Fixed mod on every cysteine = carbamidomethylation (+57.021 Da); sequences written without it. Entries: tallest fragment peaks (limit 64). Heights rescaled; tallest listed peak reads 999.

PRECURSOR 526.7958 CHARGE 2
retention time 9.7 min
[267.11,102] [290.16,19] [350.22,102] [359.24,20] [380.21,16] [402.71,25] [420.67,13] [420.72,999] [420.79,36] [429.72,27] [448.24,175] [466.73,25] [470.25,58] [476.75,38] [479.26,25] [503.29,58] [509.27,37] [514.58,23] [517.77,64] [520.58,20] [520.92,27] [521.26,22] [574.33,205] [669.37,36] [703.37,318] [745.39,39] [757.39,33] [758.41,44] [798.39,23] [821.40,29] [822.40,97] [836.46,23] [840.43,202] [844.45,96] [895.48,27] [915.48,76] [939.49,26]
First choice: LVHEASQLR
Confidence: confident
Lower-ranked matches: none
Molecular formula: C45H77N15O14
Precursor mass error: -0.4 ppm
Matched intensity: 65%
Protein match: Acetyl-CoA carboxylase, biotin carboxylase (accC, Q1DG58)
Protein's organism: Myxococcus xanthus
Measured neutral mass: 1051.577 Da
Residues the ladder does not order: S6-R9
Fragment assignments:
[267.11,102] [internal HE] [290.16,19] [unassigned] [350.22,102] [b3+] [359.24,20] [unassigned] [380.21,16] [unassigned] [402.71,25] [unassigned] [420.67,13] [unassigned] [420.72,999] [y7++] [420.79,36] [unassigned] [429.72,27] [unassigned] [448.24,175] [unassigned] [466.73,25] [unassigned] [470.25,58] [y8++] [476.75,38] [unassigned] [479.26,25] [b4+] [503.29,58] [y4+] [509.27,37] [unassigned] [514.58,23] [unassigned] [517.77,64] [unassigned] [520.58,20] [unassigned] [520.92,27] [unassigned] [521.26,22] [unassigned] [574.33,205] [y5+] [669.37,36] [unassigned] [703.37,318] [y6+] [745.39,39] [unassigned] [757.39,33] [unassigned] [758.41,44] [unassigned] [798.39,23] [unassigned] [821.40,29] [unassigned] [822.40,97] [unassigned] [836.46,23] [unassigned] [840.43,202] [y7+] [844.45,96] [unassigned] [895.48,27] [unassigned] [915.48,76] [unassigned] [939.49,26] [unassigned]

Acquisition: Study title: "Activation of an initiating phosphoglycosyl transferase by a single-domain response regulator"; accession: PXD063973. Sample organism: Myxococcus xanthus DK 1622. Conditions of this sample: strain: DK1622 background; material: cells. The protein sample was treated with trypsin for digestion. MS/MS on Orbitrap Exploris 480, fragmentation by HCD.